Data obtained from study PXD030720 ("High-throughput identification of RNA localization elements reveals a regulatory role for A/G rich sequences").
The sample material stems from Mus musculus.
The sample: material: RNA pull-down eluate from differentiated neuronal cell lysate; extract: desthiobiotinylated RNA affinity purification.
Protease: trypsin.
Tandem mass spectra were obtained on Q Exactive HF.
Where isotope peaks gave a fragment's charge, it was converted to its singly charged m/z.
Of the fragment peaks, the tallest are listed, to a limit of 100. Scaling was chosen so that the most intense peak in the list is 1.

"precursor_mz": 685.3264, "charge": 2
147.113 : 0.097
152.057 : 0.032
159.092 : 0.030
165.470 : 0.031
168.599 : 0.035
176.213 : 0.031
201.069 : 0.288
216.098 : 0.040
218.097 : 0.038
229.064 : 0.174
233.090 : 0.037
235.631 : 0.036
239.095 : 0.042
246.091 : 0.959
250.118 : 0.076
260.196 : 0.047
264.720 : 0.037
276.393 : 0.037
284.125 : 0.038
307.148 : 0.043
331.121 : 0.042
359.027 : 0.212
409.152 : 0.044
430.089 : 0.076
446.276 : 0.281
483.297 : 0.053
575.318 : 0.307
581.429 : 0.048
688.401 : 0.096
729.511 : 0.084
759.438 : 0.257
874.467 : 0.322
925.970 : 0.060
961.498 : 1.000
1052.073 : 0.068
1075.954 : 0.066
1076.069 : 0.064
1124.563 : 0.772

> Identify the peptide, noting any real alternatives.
{"MNYSDAIEWLK": "99%"}

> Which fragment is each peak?
147.113 (y(1)), 159.092 (immonium W), 218.097 (a(2)), 229.064 (b(2)-NH3), 246.091 (b(2)), 260.196 (y(2)), 409.152 (b(3)), 446.276 (y(3)), 575.318 (y(4)), 688.401 (y(5)), 759.438 (y(6)), 874.467 (y(7)), 961.498 (y(8)), 1124.563 (y(9))

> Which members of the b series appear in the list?
b2 and b3.

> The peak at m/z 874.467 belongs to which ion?
The peak at m/z 874.467 is y(7): the last 7 residues (DAIEWLK), charge 1+.